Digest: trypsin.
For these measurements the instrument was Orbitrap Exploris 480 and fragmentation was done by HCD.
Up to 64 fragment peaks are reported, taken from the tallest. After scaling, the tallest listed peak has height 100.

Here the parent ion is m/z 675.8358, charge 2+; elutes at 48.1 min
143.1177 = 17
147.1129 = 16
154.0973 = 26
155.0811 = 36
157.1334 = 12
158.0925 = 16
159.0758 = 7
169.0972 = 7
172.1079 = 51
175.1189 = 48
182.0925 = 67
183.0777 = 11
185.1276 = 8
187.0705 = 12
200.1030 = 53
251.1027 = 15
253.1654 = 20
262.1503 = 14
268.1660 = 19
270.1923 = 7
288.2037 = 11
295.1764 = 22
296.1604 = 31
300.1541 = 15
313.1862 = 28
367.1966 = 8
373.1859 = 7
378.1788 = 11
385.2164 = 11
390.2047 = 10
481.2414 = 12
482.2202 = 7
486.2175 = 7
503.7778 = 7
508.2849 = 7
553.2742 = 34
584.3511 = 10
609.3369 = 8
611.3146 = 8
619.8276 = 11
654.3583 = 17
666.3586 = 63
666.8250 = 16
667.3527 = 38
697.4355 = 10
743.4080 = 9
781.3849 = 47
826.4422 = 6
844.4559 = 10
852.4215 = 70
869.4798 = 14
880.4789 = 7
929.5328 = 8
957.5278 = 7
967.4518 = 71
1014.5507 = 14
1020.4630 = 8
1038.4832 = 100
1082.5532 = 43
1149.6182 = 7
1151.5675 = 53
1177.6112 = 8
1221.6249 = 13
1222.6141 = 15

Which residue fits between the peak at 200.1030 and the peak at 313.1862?
Peak-to-peak difference 113.0832; matches leucine or isoleucine (L/I), residue mass 113.0841.

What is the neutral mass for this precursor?
Taking the proton mass 1.00728 off the m/z and then multiplying by 2 gives 1349.657 Da.

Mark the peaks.
175.12 y1+ +R
262.15 y2+ +S
390.20 y3+ +Q
553.27 y4+ +Y
666.36 y5+ +I
781.38 y6+ +D
852.42 y7+ +A
967.45 y8+ +D
1038.48 y9+ +A
1151.57 y10+ +I
1222.61 y11+ +A
200.10 b2+ +QA
313.19 b3+ +I
158.09 y1-NH3+
373.19 y3-NH3+
1020.46 y9-H2O+
182.09 b2-H2O+
183.08 b2-NH3+
295.18 b3-H2O+
296.16 b3-NH3+
367.20 b4-NH3+
481.24 b5-H2O+
482.22 b5-NH3+
172.11 a2+
666.83 precursor-H2O++
157.13 internal-AI-CO
159.08 internal-AD-CO
185.13 internal-AI
187.07 internal-AD
300.15 internal-IAD

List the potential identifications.
- QAIADADIYQSR - 99%
Apparently also in the isolation window: IRDSGTITLGYR/2 at m/z 676.37, with b2+ 270.19, b3+ 385.22, y4+ 508.28, y5+ 609.34, b7+ 743.41, b8+ 844.46, y10+ 1082.55